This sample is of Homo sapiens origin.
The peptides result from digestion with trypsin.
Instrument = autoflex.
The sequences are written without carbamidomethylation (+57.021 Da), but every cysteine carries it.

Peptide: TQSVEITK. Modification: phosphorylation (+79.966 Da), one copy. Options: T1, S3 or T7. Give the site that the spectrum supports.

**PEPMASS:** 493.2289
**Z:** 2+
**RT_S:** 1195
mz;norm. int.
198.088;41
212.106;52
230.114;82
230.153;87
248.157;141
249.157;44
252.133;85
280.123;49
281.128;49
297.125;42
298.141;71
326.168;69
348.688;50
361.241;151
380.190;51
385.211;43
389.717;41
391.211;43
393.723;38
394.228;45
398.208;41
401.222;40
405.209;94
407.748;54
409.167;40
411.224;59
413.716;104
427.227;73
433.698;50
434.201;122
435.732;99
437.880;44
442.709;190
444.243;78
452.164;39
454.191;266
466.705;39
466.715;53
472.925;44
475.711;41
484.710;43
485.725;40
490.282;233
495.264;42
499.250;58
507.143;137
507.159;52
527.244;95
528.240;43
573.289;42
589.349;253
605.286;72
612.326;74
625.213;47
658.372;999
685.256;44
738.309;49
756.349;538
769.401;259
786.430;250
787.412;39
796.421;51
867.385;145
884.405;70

Answer: S3 (TQS[+79.9663]VEITK). The ions b2 at 230.114, y7(2+) at 442.709 and y6 at 756.349 fit S3 and not T1. Judged by y3 at 361.241, y4 at 490.282 and y5 at 589.349, the fit is to S3 and not to T7.

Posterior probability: 0.99
Explained peaks: y6-98 = 658.372, y6 = 756.349, y5 = 589.349, y7-98 = 786.430, y4 = 490.282, y7(2+) = 442.709, y3 = 361.241, y7-17 = 867.385, y2 = 248.157, y7-17(2+) = 434.201, b5-98 = 527.244, y2-18 = 230.153, b2 = 230.114, prec-98(2+) = 444.243, y7 = 884.405, b2-18 = 212.106, y7-18(2+) = 433.698, b6 = 738.309, b5 = 625.213, prec-17(2+) = 484.710, b4-98 = 398.208, y7-98(2+) = 393.723